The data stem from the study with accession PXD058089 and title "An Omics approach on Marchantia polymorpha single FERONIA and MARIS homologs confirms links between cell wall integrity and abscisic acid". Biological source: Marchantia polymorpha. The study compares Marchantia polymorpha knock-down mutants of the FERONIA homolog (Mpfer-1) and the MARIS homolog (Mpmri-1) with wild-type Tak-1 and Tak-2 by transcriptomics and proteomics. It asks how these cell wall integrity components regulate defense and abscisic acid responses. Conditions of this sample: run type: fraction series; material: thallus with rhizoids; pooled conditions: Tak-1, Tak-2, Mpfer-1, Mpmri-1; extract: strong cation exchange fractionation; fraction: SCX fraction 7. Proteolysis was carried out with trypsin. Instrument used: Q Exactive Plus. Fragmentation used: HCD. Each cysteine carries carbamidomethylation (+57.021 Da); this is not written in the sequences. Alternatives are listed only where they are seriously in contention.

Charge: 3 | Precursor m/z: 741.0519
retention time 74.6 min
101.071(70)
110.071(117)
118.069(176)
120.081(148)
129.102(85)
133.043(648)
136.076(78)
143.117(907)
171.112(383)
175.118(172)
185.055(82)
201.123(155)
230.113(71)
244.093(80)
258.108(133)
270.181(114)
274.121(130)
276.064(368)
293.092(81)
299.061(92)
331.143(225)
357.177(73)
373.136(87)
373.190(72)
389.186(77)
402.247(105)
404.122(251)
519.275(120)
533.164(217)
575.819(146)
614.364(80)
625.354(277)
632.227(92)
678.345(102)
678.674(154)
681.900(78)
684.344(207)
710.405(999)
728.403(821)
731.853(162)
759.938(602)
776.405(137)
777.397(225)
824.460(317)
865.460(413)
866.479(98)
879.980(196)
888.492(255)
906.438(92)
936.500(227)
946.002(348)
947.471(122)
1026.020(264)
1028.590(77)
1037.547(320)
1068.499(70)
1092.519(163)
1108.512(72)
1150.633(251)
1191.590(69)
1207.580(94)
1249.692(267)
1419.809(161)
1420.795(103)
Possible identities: {"AVCDQEVGIVLTAHPTQINR": "99%"}
Formula: C94H157N29O31S; Calculated mass: 2220.1321 Da; Error: +0.8 ppm; Explained intensity: 77%; Bonds covered: 15 of 19; Source protein: phosphoenolpyruvate carboxylase (Mp_1g16440, A0AAF6AQT8); Location: 141-160; Taxon: Marchantia polymorpha; Precursor neutral mass: 2220.134 Da; Order not shown by the fragments: A1-V2, P15-Q17, I18-N19
Ions assigned: 101.071 -> imm(Q) | 110.071 -> imm(H) | 133.043 -> imm(C(cam)) | 143.117 -> a2 | 171.112 -> b2 | 175.118 -> y1 | 230.113 -> internal TQ | 244.093 -> internal DQ | 258.108 -> internal QE | 270.181 -> internal VGI | 276.064 -> internal CD | 331.143 -> b3 | 357.177 -> internal QEV | 373.136 -> internal DQE | 402.247 -> y3 | 404.122 -> internal CDQ | 519.275 -> y9 2+ | 533.164 -> internal CDQE | 575.819 -> y10 2+ | 625.354 -> y11 2+ | 681.900 -> y12 2+ | 684.344 -> y18 3+ | 710.405 -> y13 2+ | 728.403 -> y6 | 759.938 -> y14 2+ | 824.460 -> y15 2+ | 865.460 -> y7 | 879.980 -> y16-NH3 2+ | 888.492 -> y16 2+ | 936.500 -> y8 | 946.002 -> y17 2+ | 1026.020 -> y18 2+ | 1037.547 -> y9 | 1150.633 -> y10 | 1249.692 -> y11 | 1419.809 -> y13